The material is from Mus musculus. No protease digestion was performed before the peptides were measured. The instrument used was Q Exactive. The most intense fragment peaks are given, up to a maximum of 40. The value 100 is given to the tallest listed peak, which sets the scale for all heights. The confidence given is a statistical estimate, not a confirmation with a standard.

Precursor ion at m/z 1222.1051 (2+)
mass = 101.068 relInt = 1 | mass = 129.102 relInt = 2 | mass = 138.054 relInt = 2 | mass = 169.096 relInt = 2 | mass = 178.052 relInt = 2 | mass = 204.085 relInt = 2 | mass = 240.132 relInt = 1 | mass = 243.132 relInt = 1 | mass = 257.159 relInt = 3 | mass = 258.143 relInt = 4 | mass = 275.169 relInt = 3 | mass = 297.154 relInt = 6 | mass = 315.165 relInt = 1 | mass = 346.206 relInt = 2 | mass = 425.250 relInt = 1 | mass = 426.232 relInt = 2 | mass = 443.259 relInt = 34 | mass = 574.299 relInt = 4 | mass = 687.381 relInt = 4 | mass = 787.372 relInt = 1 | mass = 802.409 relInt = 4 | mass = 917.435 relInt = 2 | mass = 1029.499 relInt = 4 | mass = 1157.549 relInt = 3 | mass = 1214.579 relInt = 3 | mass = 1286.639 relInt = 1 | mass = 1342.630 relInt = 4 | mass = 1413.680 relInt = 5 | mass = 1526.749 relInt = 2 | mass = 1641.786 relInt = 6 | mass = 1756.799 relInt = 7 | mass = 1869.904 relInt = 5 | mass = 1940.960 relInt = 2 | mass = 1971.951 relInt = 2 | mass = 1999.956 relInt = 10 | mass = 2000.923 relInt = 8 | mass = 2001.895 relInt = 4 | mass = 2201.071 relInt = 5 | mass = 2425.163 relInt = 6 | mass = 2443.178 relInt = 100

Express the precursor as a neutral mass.
2442.196 Da [(m/z − 1.00728) × 2].

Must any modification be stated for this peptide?
No, nothing to report.

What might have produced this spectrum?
{"IEMEQRLEQGQAIDDLMPAQK": 0.99}

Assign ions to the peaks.
precursor at 2443.178, y4 at 443.259, b17 at 2000.923, b15 at 1756.799, internal PAQ at 297.154, b14 at 1641.786, b12 at 1413.680, b16 at 1869.904, y19 at 2201.071, y2-NH3 at 258.143, b8 at 1029.499, y7 at 802.409, y6 at 687.381, y5 at 574.299, b11 at 1342.630, y2 at 275.169, b9 at 1157.549, y2-H2O at 257.159, b10 at 1214.579, b13 at 1526.749, y1-H2O at 129.102, y8 at 917.435, y17 at 1940.960, y3 at 346.206, internal PA at 169.096, y4-NH3 at 426.232, b6 at 787.372, y12 at 1286.639, y4-H2O at 425.250, b2 at 243.132

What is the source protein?
Creatine kinase B-type (Ckb, Q04447), residues 361 to 381.

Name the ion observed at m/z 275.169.
m/z 275.169 is identified as y2, representing the last 2 residues (QK), charge 1+.